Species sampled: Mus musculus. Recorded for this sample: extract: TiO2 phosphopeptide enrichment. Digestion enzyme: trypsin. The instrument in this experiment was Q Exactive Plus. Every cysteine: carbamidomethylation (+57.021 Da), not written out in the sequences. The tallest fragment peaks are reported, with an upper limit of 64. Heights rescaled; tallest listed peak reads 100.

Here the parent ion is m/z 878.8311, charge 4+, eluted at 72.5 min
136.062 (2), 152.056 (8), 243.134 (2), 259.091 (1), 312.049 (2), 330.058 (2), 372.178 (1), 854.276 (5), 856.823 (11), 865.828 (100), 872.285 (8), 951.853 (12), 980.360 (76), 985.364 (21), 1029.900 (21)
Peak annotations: internal EI 243.134, internal EE 259.091, internal EEI 372.178, y13-H2O 2+ 856.823, y13 2+ 865.828, b8-H3PO4 872.285, y15 2+ 951.853, y16 2+ 980.360, b9-H3PO4 985.364, y17 2+ 1029.900
Possible peptides: {"EDNS(+79.97)EGEEILEEVGGDPEEEDDHHMEFCR": "toss-up"}
Measured neutral mass: 3511.295 Da